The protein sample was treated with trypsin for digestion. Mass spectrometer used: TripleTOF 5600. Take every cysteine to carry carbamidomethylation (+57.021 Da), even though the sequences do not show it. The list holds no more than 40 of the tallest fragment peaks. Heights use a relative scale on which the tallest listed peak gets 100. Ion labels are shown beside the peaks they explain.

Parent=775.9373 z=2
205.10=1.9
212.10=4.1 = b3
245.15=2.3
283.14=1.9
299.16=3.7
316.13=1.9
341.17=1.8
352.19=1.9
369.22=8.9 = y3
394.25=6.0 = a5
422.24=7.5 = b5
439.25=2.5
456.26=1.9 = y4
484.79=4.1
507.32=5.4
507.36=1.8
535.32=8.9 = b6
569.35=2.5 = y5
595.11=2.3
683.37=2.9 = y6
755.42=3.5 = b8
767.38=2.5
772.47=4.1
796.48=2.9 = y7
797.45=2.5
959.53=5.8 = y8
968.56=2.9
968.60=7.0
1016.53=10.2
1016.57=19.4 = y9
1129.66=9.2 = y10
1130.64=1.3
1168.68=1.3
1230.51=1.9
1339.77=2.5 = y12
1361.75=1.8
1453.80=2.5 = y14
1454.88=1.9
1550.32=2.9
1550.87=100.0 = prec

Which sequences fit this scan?
PGGPIIGYLNLSPPR, 99%

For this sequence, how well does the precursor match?
Theoretical m/z = 775.9381, thus error = -1.0 ppm.

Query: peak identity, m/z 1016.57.
m/z 1016.57, ion y9, the last 9 residues (GYLNLSPPR), charge 1+.

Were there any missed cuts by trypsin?
No missed sites.

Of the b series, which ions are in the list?
b3, b5, b6 and b8.